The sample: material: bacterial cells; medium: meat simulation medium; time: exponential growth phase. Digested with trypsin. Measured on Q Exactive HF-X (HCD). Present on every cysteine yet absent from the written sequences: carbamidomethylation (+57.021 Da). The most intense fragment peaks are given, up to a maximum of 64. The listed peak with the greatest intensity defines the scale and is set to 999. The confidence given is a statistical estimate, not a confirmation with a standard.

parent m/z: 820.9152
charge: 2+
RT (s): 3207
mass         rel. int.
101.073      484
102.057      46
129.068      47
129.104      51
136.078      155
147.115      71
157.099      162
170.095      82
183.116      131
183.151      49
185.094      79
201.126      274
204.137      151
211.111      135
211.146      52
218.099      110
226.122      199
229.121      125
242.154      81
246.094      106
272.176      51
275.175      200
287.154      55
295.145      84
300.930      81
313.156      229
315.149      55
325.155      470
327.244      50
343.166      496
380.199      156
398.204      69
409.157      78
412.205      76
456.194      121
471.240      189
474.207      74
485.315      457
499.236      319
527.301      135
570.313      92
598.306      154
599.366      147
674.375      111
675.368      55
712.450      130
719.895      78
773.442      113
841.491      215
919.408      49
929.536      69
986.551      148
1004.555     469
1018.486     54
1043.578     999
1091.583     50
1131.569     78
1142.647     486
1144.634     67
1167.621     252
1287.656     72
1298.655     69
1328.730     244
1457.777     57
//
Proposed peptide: EVNMYYELNPIAGK, probability 0.99
Modified residues: none
Formula: C74H113N17O23S
Precursor mass error: +14.8 ppm
Matched intensity: 41%
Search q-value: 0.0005
Order not shown by the fragments: E1-V2, L8-N9, P10-I11
Explained peaks: b(3) = 343.166; b(3)-18 = 325.155; y(9) = 1004.555; y(5) = 485.315; a(2) = 201.126; y(10) = 1167.621; y(8) = 841.491; y(3) = 275.175; Y immonium = 136.078; y(2) = 204.137; y(9)-18 = 986.551; b(2)-18 = 211.111; y(7) = 712.450; b(2) = 229.121; b(4)-18 = 456.194; internal IAG = 242.154; internal NMY = 409.157; b(4) = 474.207; y(1) = 147.115; y(11) = 1298.655; y(1)-18 = 129.104; a(1) = 102.057
Likely interfering peptide: SPQWVGGGVVFGPTPR, 2+, precursor 820.94. Ions: b(2) = 185.094; y(2) = 272.176; b(3) = 313.156; b(4) = 499.236; y(5) = 527.301; b(5) = 598.306; y(6) = 674.375; y(7) = 773.442; y(9) = 929.536; y(11) = 1043.578; y(12) = 1142.647; y(13) = 1328.730